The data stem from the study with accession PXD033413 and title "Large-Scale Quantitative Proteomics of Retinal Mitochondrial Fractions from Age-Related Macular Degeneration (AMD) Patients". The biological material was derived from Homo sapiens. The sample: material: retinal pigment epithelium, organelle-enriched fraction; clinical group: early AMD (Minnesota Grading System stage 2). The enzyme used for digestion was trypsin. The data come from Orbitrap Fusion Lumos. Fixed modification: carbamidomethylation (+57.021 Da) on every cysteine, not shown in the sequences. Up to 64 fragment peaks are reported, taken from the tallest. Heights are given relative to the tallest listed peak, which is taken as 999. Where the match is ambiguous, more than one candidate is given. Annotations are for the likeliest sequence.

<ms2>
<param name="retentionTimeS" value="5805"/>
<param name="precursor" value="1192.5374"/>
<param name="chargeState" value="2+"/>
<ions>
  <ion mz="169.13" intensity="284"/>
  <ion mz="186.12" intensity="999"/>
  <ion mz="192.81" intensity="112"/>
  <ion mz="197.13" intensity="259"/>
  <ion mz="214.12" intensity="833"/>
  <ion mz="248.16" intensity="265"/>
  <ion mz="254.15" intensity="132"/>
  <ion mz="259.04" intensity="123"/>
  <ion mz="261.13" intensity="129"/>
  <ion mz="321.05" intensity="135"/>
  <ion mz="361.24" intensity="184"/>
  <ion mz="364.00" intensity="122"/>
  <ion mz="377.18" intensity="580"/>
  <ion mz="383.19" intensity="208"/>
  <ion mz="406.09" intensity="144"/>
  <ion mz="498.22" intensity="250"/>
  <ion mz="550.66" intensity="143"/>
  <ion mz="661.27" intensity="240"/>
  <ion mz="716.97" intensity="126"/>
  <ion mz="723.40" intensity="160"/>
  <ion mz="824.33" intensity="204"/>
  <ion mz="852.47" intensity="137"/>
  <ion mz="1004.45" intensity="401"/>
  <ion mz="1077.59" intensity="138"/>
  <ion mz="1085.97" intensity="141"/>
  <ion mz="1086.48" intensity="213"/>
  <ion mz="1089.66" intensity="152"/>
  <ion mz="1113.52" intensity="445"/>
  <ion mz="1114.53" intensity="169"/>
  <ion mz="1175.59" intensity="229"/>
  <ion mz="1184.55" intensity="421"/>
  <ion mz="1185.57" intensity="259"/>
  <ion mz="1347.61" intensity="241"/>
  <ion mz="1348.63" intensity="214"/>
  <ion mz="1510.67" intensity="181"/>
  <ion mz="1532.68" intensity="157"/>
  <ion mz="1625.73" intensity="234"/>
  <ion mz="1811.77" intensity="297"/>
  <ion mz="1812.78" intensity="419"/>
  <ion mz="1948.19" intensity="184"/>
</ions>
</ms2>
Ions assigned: y2+ +TK 248.16; y3+ +I 361.24; y6+ +TNF 723.40; y9+ +CTE 1113.52; y10+ +A 1184.55; y11+ +Y 1347.61; y12+ +Y 1510.67; y13+ +D 1625.73; y15+ +GE 1811.77; y17++ +PV 1004.45; y18++ +Y 1085.97; b2+ +NV 214.12; b3+ +Y 377.18; a2+ 186.12; internal PV-CO 169.13; internal PV 197.13; internal YP 261.13; internal PVGE 383.19; internal PVGED 498.22; y15+ isotope 1812.78
Interpretation: NVYPVGEDYYACTETNFITK
Chance of being right: 99%
Next best: none in contention
Chemical formula: C107H154N24O36S | Calculated mass: 2383.0678 Da | Intensity explained: 68% | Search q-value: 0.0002 | From protein: Retinoid isomerohydrolase (RPE65, Q16518) | Protein positions: 135-154 | Specificity: one end was not made by the enzyme | Order taken from the database: N1-V2, P4-V5, G6-E7, C12-E14, T15-F17, T19-K20